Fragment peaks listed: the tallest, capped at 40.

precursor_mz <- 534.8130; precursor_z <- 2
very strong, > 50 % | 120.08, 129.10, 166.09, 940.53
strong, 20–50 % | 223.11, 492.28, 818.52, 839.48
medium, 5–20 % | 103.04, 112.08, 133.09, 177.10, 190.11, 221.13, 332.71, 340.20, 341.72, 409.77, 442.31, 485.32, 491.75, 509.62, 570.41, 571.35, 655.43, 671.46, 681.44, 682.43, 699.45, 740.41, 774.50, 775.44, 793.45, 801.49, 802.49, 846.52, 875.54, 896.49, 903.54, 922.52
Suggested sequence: KTVRITFGF
How sure: 99%
Elemental formula: C51H81N13O12 | Theoretical neutral mass: 1067.6128 Da | Mass error: -1.2 ppm | Protein match: MORC family CW-type zinc finger protein 3 (MORC3, Q14149) | Position in protein: 297-305 | Species: Homo sapiens | Residues whose order the peaks leave open: I5-T6
Annotation: imm. F (120.08) | y1 (166.09) | y2 (223.11) | b6-NH3++ (341.72) | b4 (485.32) | a6 (671.46) | b6-H2O (681.44) | b6-NH3 (682.43) | b6 (699.45) | y6 (740.41) | a7 (818.52) | y7 (839.48) | b7 (846.52) | a8 (875.54) | b8 (903.54) | y8-H2O (922.52) | y8 (940.53)

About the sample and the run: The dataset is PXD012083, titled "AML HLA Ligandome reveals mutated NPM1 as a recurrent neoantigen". Species of origin: Homo sapiens. Sample conditions: material: peripheral blood mononuclear cells; clinical group: acute myeloid leukemia; extract: HLA-bound peptides (immunoprecipitation). No enzymatic digestion preceded the measurement of these peptides. How were the ions fragmented? By HCD.